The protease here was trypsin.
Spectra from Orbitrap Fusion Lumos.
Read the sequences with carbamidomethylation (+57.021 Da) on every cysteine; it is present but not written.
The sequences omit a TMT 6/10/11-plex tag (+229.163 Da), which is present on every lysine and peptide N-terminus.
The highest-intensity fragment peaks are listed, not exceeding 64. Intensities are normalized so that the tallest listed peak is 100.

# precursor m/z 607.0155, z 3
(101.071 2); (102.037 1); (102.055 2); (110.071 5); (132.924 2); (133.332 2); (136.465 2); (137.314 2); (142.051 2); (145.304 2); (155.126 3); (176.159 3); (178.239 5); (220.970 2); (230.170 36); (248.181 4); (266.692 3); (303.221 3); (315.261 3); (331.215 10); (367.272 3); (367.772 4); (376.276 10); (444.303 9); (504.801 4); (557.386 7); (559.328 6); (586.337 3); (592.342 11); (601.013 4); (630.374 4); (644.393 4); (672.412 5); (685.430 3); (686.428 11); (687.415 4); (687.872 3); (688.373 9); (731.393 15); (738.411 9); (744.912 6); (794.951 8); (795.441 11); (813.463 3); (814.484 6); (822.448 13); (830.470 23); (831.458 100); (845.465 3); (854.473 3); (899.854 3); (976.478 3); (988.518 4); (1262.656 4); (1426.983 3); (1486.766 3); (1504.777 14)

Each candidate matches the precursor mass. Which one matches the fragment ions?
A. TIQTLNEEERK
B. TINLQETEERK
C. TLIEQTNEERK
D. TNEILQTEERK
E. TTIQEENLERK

C. A count of matched b and y ions gives 6 for A, 6 for B, 10 for C, 4 for D and 4 for E.

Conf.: 99%
Fragment matches: 101.07: imm(Q) | 102.06: imm(E) | 230.17: intact tag | 266.69: y2 2+ | 303.22: a1 | 331.22: b1 | 376.28: y1 | 444.30: b2 | 557.39: b3 | 601.01: p-H2O 3+ | 644.39: y3-NH3 | 686.43: b4 | 688.37: y9 2+ | 744.91: y10 2+ | 814.48: b5 | 988.52: y6-NH3 | 1262.66: y8